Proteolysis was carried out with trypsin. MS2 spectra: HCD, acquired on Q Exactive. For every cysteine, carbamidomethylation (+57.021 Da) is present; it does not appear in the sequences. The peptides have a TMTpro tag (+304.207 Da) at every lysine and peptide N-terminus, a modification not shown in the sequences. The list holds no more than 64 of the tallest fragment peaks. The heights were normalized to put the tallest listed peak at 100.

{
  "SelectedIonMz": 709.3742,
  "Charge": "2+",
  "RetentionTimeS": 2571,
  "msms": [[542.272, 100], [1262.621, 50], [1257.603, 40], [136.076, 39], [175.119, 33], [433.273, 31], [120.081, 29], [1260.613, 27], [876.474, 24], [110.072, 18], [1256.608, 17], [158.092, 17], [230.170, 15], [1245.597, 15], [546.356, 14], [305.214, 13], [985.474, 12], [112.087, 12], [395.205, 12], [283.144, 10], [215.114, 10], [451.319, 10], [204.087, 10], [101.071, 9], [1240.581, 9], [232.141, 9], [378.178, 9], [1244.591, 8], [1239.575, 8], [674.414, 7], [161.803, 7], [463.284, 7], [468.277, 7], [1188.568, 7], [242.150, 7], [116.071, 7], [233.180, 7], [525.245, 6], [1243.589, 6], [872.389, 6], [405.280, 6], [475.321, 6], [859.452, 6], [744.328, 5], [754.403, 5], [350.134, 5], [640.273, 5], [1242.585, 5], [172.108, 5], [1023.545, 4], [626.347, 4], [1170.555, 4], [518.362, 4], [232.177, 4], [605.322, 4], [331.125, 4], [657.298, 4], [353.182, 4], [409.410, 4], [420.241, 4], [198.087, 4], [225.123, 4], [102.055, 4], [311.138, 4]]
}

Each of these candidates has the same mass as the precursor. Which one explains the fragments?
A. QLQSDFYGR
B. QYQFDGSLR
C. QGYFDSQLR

A, QLQSDFYGR. Number of matched b and y ions: 13 for A, 3 for B and 3 for C.

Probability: 0.99
Annotated peaks:
- y4, 542.27
- immonium Y, 136.08
- y1, 175.12
- b1, 433.27
- immonium F, 120.08
- b5, 876.47
- y1-NH3, 158.09
- b2, 546.36
- whole tag, 305.21
- y8, 985.47
- immonium R-NH3, 112.09
- y3, 395.21
- FY-CO internal, 283.14
- y2-NH3, 215.11
- immonium Q, 101.07
- y2, 232.14
- y3-NH3, 378.18
- b3, 674.41
- LQ internal, 242.15
- y4-NH3, 525.25
- y7, 872.39
- a1, 405.28
- b5-NH3, 859.45
- y6, 744.33
- SDF internal, 350.13
- y5-NH3, 640.27
- b6, 1023.55
- a2, 518.36
- QSD internal, 331.13
- y5, 657.30
- FY internal, 311.14